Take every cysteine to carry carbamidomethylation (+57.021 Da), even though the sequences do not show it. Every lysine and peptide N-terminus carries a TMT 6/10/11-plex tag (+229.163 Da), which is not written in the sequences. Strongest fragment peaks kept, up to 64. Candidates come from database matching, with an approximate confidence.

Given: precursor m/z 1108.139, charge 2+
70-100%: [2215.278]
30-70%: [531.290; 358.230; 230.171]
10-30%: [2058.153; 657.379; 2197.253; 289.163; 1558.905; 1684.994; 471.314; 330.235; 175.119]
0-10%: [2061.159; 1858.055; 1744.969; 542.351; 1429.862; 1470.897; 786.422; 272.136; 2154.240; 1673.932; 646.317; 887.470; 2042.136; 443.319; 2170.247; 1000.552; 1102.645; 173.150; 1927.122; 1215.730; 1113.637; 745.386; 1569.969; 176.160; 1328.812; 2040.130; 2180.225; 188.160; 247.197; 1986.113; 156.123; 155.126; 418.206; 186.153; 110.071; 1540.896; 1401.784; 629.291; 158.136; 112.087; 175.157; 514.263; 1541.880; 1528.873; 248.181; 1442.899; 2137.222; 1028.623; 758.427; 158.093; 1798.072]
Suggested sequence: QLADETLLKVDLENR
Probability: 0.99
Could also be: none
Elemental formula: C91[13C]8H169N23[15N]2O31 | Monoisotopic mass: 2214.2625 Da | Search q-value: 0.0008 | Protein match: Lamin-B1 (LMNB1, P20700) | Protein positions: 183-197 | Protein's organism: Homo sapiens
Labelled peaks:
m/z 175.119: y1 +R
m/z 289.163: y2 +N
m/z 418.206: y3 +E
m/z 531.290: y4 +L
m/z 646.317: y5 +D
m/z 745.386: y6 +V
m/z 1102.645: y7 +K
m/z 1215.730: y8 +L
m/z 1328.812: y9 +L
m/z 1429.862: y10 +T
m/z 1558.905: y11 +E
m/z 1673.932: y12 +D
m/z 1744.969: y13 +A
m/z 1858.055: y14 +L
m/z 358.230: b1 +Q
m/z 471.314: b2 +L
m/z 542.351: b3 +A
m/z 657.379: b4 +D
m/z 786.422: b5 +E
m/z 887.470: b6 +T
m/z 1000.552: b7 +L
m/z 1113.637: b8 +L
m/z 1470.897: b9 +K
m/z 1569.969: b10 +V
m/z 1684.994: b11 +D
m/z 1798.072: b12 +L
m/z 1927.122: b13 +E
m/z 158.093: y1-NH3
m/z 272.136: y2-NH3
m/z 514.263: y4-NH3
m/z 629.291: y5-NH3
m/z 1540.896: y11-H2O
m/z 1541.880: y11-NH3
m/z 330.235: a1
m/z 443.319: a2
m/z 758.427: a5
m/z 1442.899: a9
m/z 2215.278: p
m/z 112.087: immonium R-NH3
m/z 230.171: intact tag

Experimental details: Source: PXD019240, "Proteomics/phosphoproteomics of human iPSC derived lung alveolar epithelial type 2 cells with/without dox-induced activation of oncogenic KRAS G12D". The sample was obtained from Homo sapiens. Tryptic digestion, TMT 10-plex labelling of eight samples, pooling, basic reversed-phase HPLC into 12 fractions; each fraction analysed directly for proteome and after phosphopeptide enrichment; HCD on Q Exactive HF-X; MaxQuant/Andromeda peak lists. The sample: strain: iPSC line with NKX2-1 GFP and SFTPC tdTomato reporters; material: iPSC-derived alveolar epithelial type 2 cells; genotype: doxycycline-inducible KRAS G12D in AAVS1; extract: whole proteome; tmt mix: doxycycline vs vehicle. The enzyme used for digestion was trypsin. Instrument for these spectra: Q Exactive HF-X. These are deconvoluted peaks, so an ion of higher charge, the precursor included, can appear at its 1+ m/z.